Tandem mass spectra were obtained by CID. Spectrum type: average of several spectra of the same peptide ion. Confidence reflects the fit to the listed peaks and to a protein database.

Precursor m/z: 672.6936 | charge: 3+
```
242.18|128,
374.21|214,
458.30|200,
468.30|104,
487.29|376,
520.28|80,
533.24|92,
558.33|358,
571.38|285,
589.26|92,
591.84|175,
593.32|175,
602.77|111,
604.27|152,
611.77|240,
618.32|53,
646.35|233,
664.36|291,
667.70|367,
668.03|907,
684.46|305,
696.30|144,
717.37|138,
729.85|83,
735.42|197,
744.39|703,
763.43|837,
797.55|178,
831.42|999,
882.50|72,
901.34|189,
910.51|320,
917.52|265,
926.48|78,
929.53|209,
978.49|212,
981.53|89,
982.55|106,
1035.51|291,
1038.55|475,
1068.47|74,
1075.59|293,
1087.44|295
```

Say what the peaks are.
y(3) +AQR 374.21 | y(4) +L 487.29 | y(5) +A 558.33 | y(7) +AD 744.39 | y(8) +S 831.42 | y(9) +F 978.49 | y(10) +G 1035.51 | b(7) 664.36 | b(8) +V 763.43 | b(9) +F 910.51 | b(10) +A 981.53 | b(11) +G 1038.55 | b(12)^2 +F 593.32 | b(15)^2 +SAD 729.85 | y(12)-18^2 618.32 | y(14)-18^2 717.37 | b(7)-18 646.35 | a(9) 882.50 | b(10) 13C 982.55

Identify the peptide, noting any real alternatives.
{"IGAVHSVVFAGFSADALAQR": "secure"}

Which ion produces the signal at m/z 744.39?
Peak m/z 744.39 -> y(7): the last 7 residues (ADALAQR), charge 1+.